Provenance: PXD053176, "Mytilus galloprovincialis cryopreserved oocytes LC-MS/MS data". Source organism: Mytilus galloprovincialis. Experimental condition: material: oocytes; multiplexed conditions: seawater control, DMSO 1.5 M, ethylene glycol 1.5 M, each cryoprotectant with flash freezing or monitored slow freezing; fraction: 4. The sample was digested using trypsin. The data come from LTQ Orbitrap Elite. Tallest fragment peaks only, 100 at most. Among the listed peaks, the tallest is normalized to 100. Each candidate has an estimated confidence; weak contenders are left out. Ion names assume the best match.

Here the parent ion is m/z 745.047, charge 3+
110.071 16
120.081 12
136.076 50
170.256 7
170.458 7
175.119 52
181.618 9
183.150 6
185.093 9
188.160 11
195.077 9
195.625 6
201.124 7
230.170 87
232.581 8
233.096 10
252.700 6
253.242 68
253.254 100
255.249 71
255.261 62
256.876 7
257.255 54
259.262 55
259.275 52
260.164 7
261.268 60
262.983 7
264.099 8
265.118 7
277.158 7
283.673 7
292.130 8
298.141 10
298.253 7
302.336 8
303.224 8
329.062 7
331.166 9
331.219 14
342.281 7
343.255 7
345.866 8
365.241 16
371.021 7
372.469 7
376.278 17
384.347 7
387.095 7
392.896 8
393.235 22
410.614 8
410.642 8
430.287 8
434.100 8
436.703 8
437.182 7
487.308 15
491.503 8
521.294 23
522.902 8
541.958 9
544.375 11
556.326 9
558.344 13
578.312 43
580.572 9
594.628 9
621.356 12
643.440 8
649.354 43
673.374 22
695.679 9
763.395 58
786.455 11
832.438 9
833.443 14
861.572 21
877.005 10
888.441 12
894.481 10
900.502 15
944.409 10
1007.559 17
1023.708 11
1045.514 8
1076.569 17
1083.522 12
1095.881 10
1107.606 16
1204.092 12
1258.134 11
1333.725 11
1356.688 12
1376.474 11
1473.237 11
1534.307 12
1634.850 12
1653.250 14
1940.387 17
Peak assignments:
| m/z | ion |
|---|---|
| 175.119 | y1 |
| 230.170 | whole tag |
| 343.255 | b1 |
| 430.287 | b2 |
| 487.308 | b3 |
| 558.344 | b4 |
| 673.374 | b5 |
| 786.455 | b6 |
| 900.502 | b7 |
Suggested sequence: (tmt)-ISGADINAIC(cam)QEAGMQAVR
Confidence in the match: 90%
Could also be: none found
Elemental formula: C89[13C]4H158N27[15N]O31S2; Calculated mass: 2232.1194 Da; Bonds covered: 8 of 18; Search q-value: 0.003; Protein match: 26S proteasome regulatory subunit 6B (MGAL_10B004106, A0A8B6BZU0); Protein's organism: Mytilus galloprovincialis; Precursor neutral mass: 2232.119 Da